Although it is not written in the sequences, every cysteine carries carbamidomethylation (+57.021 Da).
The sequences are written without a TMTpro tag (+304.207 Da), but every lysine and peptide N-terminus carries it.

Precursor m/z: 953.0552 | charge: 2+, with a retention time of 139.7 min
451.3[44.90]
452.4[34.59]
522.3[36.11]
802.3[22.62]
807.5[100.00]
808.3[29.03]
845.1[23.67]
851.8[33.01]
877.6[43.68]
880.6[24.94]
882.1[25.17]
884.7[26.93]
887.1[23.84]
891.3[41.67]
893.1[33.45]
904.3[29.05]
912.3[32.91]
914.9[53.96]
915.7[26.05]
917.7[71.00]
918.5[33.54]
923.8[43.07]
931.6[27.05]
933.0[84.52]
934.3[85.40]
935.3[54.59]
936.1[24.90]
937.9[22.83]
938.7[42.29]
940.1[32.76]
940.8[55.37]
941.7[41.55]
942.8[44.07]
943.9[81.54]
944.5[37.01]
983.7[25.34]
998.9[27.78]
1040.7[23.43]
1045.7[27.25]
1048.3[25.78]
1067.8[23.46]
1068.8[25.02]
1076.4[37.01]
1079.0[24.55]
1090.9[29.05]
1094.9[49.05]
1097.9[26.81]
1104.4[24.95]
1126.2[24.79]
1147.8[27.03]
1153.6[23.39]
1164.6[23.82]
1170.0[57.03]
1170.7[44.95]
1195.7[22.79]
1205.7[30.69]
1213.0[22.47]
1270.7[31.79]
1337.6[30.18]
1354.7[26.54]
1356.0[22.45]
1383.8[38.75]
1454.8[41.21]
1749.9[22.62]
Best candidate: FVSNLYNQLAK
Certainty: 0.99
Calculated monoisotopic mass: 1904.1017 Da
Share of listed intensity explained: 17%
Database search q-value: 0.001
Source protein: Rho GTPase-activating protein 35 (ARHGAP35, Q9NRY4)
Position in protein: 180-190
Taxon: Homo sapiens
Neutral mass: 1904.096 Da
Residues the ladder does not order: F1-V2, S3-N4, N7-Q8
Fragment annotation: 451.3: y1 | 522.3: y2 | 877.6: y5 | 1040.7: y6 | 1153.6: y7 | 1354.7: y9 | 1270.7: b8 | 1383.8: b9 | 1454.8: b10 | 943.9: prec-H2O²⁺

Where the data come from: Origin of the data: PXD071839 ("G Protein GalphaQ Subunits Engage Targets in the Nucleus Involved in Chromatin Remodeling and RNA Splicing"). Species: Homo sapiens. Experimental condition: strain: HEK293A; material: cells; extract: streptavidin pulldown of biotinylated proteins; multiplexed conditions: Galphaq(Q209L)-TurboID, Galphaq(wild type)-TurboID, TurboID-CaaX control. The digest was prepared with trypsin. MS/MS on Orbitrap Fusion, fragmentation by CID. MS2 resolution: low (0.5 m/z tolerance).